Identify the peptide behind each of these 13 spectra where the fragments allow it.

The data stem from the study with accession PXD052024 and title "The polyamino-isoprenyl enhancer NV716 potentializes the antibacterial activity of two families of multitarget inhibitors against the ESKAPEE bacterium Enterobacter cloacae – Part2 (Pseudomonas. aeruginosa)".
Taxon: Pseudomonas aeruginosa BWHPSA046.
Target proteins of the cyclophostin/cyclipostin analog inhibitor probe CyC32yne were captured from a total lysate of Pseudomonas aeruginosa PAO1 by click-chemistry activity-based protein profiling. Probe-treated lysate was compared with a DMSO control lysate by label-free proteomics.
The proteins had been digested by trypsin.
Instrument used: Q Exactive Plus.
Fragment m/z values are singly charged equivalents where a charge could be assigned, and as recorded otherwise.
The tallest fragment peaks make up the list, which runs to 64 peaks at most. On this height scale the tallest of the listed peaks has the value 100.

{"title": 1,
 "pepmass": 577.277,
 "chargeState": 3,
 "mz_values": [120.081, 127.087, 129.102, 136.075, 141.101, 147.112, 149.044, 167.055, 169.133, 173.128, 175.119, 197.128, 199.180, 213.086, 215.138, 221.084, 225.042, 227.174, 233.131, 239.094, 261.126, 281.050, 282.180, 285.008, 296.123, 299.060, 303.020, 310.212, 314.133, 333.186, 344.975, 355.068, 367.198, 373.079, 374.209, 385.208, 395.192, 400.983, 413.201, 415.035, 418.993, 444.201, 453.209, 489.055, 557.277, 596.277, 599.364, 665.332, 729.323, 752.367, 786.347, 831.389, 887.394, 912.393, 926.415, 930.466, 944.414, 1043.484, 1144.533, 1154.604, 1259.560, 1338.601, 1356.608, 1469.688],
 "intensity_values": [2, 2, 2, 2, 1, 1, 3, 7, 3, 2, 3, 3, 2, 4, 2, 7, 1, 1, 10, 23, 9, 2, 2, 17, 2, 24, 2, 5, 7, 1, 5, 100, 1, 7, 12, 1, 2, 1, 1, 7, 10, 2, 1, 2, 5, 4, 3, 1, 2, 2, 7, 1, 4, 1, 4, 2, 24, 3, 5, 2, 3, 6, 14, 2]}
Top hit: M(+15.99)LLPDTVGTGGDSH(+57.02)TR (prob. 55%)
Annotated peaks:
mz,ion
175.119,y1
197.128,b2-CH4SO
233.131,a2
261.126,b2
296.123,internal-PDT-H2O
310.212,b3-CH4SO
314.133,internal-PDT
374.209,b3
413.201,internal-PDTV
444.201,y8(2+)
557.277,y4
729.323,y6
786.347,y7
887.394,y8
944.414,y9
1043.484,y10
1144.533,y11
1259.560,y12
1338.601,y13-H2O
1356.608,y13
1469.688,y14

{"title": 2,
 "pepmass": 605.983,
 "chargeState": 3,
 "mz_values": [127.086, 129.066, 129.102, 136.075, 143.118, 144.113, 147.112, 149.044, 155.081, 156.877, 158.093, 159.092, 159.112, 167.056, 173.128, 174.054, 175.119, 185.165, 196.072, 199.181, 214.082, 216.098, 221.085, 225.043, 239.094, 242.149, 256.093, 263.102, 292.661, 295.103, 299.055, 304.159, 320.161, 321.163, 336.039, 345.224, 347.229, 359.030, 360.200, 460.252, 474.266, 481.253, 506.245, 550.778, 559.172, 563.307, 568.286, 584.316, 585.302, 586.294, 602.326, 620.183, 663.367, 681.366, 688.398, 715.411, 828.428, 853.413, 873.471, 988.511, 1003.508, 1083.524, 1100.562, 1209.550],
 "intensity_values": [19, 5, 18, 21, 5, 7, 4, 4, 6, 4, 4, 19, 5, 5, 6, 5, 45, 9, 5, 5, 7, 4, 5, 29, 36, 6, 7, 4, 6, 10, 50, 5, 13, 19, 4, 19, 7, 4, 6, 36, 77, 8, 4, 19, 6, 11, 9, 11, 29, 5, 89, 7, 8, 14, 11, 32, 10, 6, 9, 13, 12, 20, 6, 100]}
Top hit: ATHK(+43.01)SLFDGTLQGIER (prob. 80%); alternatively (+43.01)-ATHKSLFDGTLQGIER (prob. 10%)
Positional isomers that this scan does not fully resolve.
Annotated peaks for the leading candidate:
mz,ion
155.081,b2-H2O
158.093,y1-NH3
175.119,y1
292.661,y5-H2O(2+)
304.159,y2
474.266,y4
481.253,b4
568.286,b5
584.316,y5-H2O
585.302,y5-NH3
602.326,y5
663.367,b6-H2O
681.366,b6
715.411,y6
828.428,b7
873.471,y8
988.511,y9
1083.524,b10-H2O

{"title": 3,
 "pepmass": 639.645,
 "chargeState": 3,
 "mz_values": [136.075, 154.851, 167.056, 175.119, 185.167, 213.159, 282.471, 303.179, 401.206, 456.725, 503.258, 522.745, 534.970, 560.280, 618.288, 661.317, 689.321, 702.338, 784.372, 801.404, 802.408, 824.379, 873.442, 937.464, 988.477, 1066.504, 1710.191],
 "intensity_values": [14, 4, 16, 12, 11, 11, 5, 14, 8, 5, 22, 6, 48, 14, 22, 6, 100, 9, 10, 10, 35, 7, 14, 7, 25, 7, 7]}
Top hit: KQC(+57.02)K(+43.01)NVQDAIADAEQR (prob. 50%); alternatively K(+43.01)QC(+57.02)KNVQDAIADAEQR (prob. 25%); alternatively (+43.01)-KQC(+57.02)KNVQDAIADAEQR (prob. 15%)
Positional isomers that this scan does not fully resolve.
Annotated peaks for the leading candidate:
mz,ion
175.119,y1
303.179,y2
401.206,b6(2+)
456.725,b7-NH3(2+)
503.258,y4
522.745,b8(2+)
618.288,y5
689.321,y6
702.338,b5
784.372,b6-NH3
801.404,b6
802.408,y7
873.442,y8
988.477,y9

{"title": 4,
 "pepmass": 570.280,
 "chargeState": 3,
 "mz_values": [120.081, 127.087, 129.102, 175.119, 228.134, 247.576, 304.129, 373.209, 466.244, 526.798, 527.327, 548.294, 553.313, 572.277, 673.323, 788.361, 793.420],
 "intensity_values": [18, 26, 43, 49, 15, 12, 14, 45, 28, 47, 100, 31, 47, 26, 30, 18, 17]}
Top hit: INHTVEVQDTPE(+57.02)NR (prob. 70%)
Annotated peaks:
mz,ion
175.119,y1
228.134,b2
466.244,b4
572.277,y4
673.323,y5
788.361,y6
793.420,b7

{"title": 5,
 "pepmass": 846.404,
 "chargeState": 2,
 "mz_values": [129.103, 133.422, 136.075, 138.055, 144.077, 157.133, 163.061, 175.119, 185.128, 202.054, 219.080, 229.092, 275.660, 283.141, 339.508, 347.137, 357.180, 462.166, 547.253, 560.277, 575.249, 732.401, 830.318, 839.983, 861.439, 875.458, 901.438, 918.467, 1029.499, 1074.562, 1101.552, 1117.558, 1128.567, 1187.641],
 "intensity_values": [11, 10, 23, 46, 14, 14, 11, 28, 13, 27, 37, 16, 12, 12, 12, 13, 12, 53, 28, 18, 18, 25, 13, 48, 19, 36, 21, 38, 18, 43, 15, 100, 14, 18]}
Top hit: AM(+15.99)QDIAQGEGDLTK(+43.01)R (prob. 80%)
Annotated peaks:
mz,ion
157.133,internal-IA-CO
175.119,y1
185.128,internal-IA
219.080,b2
283.141,b3-CH4SO
347.137,b3
462.166,b4
547.253,a5
575.249,b5
732.401,y6
861.439,y7
901.438,y8-NH3
918.467,y8
1029.499,y9-NH3
1117.558,y10

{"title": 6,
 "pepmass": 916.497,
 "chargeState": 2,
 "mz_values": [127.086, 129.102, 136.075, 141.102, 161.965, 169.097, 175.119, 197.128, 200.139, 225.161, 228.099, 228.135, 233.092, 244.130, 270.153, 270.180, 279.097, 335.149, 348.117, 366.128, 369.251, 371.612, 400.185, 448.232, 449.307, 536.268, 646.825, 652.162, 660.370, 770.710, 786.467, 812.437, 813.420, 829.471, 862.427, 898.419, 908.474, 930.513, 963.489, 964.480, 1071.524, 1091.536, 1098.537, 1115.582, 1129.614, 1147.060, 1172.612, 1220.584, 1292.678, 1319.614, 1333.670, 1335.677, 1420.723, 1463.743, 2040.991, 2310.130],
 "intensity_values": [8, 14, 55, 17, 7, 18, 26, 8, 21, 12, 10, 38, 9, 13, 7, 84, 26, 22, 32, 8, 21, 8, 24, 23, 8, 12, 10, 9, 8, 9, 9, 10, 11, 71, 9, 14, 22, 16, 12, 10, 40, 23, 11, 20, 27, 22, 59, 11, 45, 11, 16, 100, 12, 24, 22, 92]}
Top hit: GVIVQYGGQTPLK(+43.01)LC(+57.02)R (prob. 90%)
Annotated peaks:
mz,ion
129.102,a2
136.075,Imm-Y
175.119,y1
200.139,internal-VQ-CO
228.135,internal-VQ
270.180,b3
335.149,y2
369.251,b4
448.232,y3
660.370,b6
812.437,y6-NH3
829.471,y6
930.513,y7
1115.582,y9
1172.612,y10
1335.677,y11
1463.743,y12

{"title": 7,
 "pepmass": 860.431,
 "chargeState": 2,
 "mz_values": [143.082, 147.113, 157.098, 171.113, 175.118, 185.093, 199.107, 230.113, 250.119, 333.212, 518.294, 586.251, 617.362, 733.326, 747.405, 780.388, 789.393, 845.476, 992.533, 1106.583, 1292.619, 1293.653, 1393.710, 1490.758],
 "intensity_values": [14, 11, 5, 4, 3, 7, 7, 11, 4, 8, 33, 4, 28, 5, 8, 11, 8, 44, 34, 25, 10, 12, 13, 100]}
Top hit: AASPTS(+27.99)ANFVEVGQSVK (prob. 45%); alternatively AASPT(+27.99)SANFVEVGQSVK (prob. 40%)
Positional isomers that this scan does not fully resolve.
Annotated peaks for the leading candidate:
mz,ion
143.082,b2
147.113,y1
157.098,internal-VG
171.113,internal-PT-CO
185.093,internal-SP
199.107,internal-PT
230.113,b3
333.212,y3
518.294,y5
617.362,y6
780.388,y15-H2O(2+)
789.393,y15(2+)
845.476,y8
992.533,y9
1106.583,y10
1490.758,y14

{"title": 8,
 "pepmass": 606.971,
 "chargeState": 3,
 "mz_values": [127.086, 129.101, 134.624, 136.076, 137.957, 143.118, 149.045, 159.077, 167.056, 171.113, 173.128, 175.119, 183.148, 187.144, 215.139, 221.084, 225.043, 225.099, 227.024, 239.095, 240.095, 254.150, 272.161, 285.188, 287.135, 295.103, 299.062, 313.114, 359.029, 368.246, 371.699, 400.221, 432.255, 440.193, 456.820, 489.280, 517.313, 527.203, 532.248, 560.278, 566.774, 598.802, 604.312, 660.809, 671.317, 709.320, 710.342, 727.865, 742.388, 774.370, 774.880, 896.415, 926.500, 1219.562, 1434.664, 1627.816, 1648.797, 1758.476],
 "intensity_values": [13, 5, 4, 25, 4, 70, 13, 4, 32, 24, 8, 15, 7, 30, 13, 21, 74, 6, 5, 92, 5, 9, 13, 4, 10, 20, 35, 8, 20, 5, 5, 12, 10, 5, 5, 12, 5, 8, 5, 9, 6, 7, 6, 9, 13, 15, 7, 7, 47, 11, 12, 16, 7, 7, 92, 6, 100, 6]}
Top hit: GITINTSHVE(+57.02)YDSAVR (prob. 35%); alternatively GITINTSHVEYD(+57.02)SAVR (prob. 35%)
Positional isomers that this scan does not fully resolve.
Annotated peaks for the leading candidate:
mz,ion
136.076,Imm-Y
143.118,a2
159.077,internal-SA
171.113,b2
175.119,y1
187.144,internal-IT-CO
215.139,internal-IT
225.099,internal-SH
254.150,b3-H2O
272.161,b3
432.255,y4
440.193,y7-NH3(2+)
566.774,y9(2+)
660.809,y11(2+)
709.320,y12-NH3(2+)
710.342,y6
774.370,y13(2+)
896.415,y7
1219.562,y10
1434.664,y12
1648.797,y14

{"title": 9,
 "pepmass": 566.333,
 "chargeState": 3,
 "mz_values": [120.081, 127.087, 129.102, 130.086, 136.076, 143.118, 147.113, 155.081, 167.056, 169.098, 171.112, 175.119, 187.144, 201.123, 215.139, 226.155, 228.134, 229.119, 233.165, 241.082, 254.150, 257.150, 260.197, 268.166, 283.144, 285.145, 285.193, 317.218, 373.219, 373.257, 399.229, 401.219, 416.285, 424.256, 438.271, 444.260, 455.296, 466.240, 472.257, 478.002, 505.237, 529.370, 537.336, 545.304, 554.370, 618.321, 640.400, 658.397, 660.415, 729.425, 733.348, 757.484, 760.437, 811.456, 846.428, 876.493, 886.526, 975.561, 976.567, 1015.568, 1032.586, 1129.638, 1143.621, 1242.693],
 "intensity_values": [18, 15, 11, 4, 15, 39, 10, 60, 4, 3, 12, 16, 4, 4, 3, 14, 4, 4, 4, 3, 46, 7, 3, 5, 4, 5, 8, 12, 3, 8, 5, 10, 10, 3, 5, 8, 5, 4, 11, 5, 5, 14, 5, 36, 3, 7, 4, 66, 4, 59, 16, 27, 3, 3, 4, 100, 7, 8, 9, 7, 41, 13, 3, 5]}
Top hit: GIIK(+43.01)VQEEVEIVGIK (prob. 90%)
Annotated peaks:
mz,ion
129.102,y1-H2O
130.086,y1-NH3
143.118,a2
147.113,y1
171.112,b2
260.197,y2
317.218,y3
416.285,y4
438.271,b4-NH3
455.296,b4
529.370,y5
537.336,b5-NH3
554.370,b5
640.400,y6-H2O
757.484,y7
811.456,b7
886.526,y8
1015.568,y9
1143.621,y10
1242.693,y11

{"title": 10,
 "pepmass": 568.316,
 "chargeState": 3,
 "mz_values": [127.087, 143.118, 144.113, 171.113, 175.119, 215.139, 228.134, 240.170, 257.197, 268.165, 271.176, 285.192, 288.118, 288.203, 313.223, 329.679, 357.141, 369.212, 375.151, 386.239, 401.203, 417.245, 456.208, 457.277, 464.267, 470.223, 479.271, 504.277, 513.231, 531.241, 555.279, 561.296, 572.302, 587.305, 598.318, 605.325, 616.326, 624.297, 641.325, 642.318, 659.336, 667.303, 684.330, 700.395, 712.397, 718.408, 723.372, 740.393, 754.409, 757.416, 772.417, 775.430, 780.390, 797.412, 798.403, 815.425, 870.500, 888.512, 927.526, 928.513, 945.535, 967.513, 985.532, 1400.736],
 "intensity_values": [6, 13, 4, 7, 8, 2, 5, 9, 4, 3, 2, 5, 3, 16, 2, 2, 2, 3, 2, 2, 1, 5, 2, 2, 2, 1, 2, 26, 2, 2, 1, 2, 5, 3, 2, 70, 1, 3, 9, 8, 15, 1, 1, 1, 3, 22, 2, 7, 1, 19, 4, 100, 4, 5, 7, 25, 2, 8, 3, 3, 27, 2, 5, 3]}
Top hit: (+43.01)-KITADSVGLGLTSELR (prob. 90%)
Annotated peaks:
mz,ion
143.118,internal-GL-CO
144.113,a1
171.113,internal-GL
175.119,y1
215.139,internal-IT
228.134,internal-GLG
257.197,a2
268.165,b2-NH3
271.176,y2-NH3
285.192,b2
288.118,internal-TAD
288.203,y2
369.212,b3-NH3
375.151,internal-TADS
386.239,b3
401.203,internal-ITAD
417.245,y3
457.277,b4
464.267,y9-H2O(2+)
504.277,y4
555.279,b5-NH3
572.302,b5
605.325,y5
641.325,b6-H2O
659.336,b6
700.395,y6-H2O
718.408,y6
740.393,b7-H2O
757.416,y7-H2O
775.430,y7
797.412,b8-H2O
798.403,b8-NH3
815.425,b8
870.500,y8-H2O
888.512,y8
927.526,y9-H2O
928.513,b9
945.535,y9
967.513,b10-H2O
985.532,b10
1400.736,y14-H2O

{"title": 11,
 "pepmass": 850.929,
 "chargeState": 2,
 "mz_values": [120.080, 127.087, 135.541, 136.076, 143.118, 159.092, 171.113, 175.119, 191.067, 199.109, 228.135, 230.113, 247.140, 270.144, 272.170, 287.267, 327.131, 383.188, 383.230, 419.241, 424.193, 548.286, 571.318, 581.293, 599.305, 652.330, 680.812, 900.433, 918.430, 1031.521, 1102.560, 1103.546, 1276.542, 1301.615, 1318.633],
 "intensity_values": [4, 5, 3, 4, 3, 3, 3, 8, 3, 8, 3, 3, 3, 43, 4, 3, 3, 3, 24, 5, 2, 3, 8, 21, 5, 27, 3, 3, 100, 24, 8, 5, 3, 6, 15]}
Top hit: (+27.99)-GLAIDTALPSGEEFPR (prob. 90%)
Annotated peaks:
mz,ion
120.080,Imm-F
171.113,a2
175.119,y1
199.109,b2
270.144,b3
272.170,y2
383.230,b4
419.241,y3
548.286,y4
581.293,b6-H2O
599.305,b6
652.330,b7-H2O
900.433,y8-H2O
918.430,y8
1031.521,y9
1102.560,y10
1301.615,y12-NH3
1318.633,y12

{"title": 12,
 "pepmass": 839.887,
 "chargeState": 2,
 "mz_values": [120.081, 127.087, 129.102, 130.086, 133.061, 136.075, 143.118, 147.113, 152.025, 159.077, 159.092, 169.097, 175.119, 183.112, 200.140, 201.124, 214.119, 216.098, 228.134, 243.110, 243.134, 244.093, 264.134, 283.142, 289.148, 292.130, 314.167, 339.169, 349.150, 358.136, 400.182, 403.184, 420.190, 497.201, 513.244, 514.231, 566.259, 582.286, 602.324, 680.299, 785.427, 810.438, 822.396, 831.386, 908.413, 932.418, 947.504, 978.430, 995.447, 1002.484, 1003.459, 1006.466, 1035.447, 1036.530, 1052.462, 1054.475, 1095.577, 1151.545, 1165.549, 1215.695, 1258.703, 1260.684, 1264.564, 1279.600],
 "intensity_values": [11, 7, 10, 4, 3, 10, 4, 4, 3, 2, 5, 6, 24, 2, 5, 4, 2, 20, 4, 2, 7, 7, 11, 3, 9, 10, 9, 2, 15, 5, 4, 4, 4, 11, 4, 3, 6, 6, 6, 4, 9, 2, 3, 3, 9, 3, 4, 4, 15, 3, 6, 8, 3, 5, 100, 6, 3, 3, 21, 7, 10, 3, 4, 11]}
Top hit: VGDQNLGSS(+27.99)LNFEDR (prob. 85%)
Annotated peaks:
mz,ion
120.081,Imm-F
129.102,a2
175.119,y1
200.140,internal-NL-CO
216.098,internal-DQ-CO
228.134,internal-NL
243.110,internal-QN
244.093,internal-DQ
358.136,internal-DQN
400.182,b4
497.201,b5-NH3
514.231,b5
566.259,y4
680.299,y5
831.386,prec-NH3(2+)
908.413,y7
978.430,y8-NH3
995.447,y8
1035.447,y9-NH3
1052.462,y9
1165.549,y10
1279.600,y11

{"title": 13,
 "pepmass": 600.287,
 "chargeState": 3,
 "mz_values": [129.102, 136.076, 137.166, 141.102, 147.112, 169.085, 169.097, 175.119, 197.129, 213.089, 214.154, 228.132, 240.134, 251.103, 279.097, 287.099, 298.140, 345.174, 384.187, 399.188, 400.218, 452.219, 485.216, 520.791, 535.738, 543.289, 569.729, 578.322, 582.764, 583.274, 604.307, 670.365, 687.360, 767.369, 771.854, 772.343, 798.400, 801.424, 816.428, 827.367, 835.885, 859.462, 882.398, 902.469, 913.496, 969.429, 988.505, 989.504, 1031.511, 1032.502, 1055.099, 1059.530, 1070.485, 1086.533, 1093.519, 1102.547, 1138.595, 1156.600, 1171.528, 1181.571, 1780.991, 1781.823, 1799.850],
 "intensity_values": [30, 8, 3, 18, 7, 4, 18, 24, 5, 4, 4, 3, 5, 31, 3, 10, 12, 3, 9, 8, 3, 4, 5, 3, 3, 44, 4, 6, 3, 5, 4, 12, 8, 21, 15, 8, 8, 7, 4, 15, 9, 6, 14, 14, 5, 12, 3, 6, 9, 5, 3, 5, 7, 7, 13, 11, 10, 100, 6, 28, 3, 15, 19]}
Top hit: KQIEETTSDYD(+57.02)REK (prob. 40%); alternatively KQIEETTSDYDRE(+57.02)K (prob. 35%)
Positional isomers that this scan does not fully resolve.
Annotated peaks for the leading candidate:
mz,ion
129.102,y1-H2O
136.076,Imm-Y
147.112,y1
240.134,b2-NH3
384.187,y5(2+)
485.216,y7(2+)
535.738,y8(2+)
604.307,y4
767.369,y5
771.854,y12(2+)
827.367,y13-NH3(2+)
835.885,y13(2+)
882.398,y6
969.429,y7
1032.502,b9
1070.485,y8
1171.528,y9